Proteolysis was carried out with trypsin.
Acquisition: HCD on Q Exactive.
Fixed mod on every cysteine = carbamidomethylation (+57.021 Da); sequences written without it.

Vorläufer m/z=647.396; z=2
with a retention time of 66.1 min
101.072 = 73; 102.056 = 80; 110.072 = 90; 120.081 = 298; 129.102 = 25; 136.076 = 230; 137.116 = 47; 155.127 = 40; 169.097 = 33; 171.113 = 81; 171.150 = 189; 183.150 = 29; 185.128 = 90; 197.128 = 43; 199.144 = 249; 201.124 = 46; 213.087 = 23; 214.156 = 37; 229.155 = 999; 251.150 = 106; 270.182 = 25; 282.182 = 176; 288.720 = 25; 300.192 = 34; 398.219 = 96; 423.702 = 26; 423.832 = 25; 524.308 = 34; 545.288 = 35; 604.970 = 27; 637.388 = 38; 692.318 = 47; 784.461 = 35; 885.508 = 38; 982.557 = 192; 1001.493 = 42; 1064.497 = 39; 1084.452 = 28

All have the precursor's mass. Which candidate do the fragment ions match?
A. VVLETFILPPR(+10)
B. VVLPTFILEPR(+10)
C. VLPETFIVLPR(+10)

The answer is B, VVLPTFILEPR(+10).

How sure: 0.99
Peak labels: imm(E) at 102.056, imm(F) at 120.081, a2 at 171.150, y1 at 185.128, b2 at 199.144, y2 at 282.182, y4 at 524.308, y5 at 637.388, y6 at 784.461, y7 at 885.508, y8 at 982.557